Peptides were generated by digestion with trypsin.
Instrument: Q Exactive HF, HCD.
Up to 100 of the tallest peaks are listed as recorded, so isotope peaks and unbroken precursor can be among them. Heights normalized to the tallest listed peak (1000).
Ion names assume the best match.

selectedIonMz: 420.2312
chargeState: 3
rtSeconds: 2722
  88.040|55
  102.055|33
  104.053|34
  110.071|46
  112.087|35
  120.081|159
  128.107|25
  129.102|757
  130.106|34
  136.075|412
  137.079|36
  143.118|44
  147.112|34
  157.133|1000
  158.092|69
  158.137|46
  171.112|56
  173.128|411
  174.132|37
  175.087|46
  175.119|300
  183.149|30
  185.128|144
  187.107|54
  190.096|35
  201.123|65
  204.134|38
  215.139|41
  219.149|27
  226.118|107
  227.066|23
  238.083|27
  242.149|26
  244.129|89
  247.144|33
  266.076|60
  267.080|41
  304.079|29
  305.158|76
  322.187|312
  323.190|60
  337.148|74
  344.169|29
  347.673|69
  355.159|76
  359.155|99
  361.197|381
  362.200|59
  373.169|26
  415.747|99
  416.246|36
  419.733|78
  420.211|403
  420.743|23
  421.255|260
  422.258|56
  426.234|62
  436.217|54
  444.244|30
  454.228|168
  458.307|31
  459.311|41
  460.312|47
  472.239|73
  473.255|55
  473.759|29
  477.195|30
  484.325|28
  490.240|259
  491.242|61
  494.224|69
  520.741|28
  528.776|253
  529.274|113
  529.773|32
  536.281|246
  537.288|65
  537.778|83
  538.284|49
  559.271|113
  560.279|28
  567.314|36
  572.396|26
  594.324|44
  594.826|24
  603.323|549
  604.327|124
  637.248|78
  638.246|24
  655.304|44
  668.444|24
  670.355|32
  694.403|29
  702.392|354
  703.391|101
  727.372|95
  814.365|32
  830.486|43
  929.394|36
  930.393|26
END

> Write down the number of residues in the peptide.
Peptide length = 10 residues.

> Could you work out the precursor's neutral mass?
1257.672 Da, which is the difference m/z − 1.00728 multiplied by 3.

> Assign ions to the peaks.
88.040 Imm-D, 102.055 Imm-E, 112.087 Imm-R-NH3, 157.133 a_2, 158.092 y_1-NH3, 158.137 a_2 isotope, 175.119 y_1, 185.128 b_2, 244.129 internal DK, 344.169 y_2-NH3, 355.159 internal EDK-H2O, 361.197 y_2, 362.200 y_2 isotope, 373.169 internal EDK, 415.747 y_6^2, 416.246 y_6^2 isotope, 472.239 internal EDKV, 473.255 y_7^2, 473.759 y_7^2 isotope, 490.240 y_3, 491.242 y_3 isotope, 528.776 y_8-H2O^2, 529.274 y_8-H2O^2 isotope, 529.773 y_8-H2O^2 2nd isotope, 537.778 y_8^2, 538.284 y_8^2 isotope, 594.324 y_9^2, 594.826 y_9^2 isotope, 603.323 y_4, 604.327 y_4 isotope, 702.392 y_5, 703.391 y_5 isotope, 830.486 y_6

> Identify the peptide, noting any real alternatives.
AIEDKVIEWR 0.99
Apparently also in the isolation window: SIKDDYDVFR, charge 3, m/z 419.88; its peaks: 201.123 b_2, 322.187 y_2, 421.255 y_3, 444.244 b_4, 536.281 y_4, 559.271 b_5, 929.394 y_7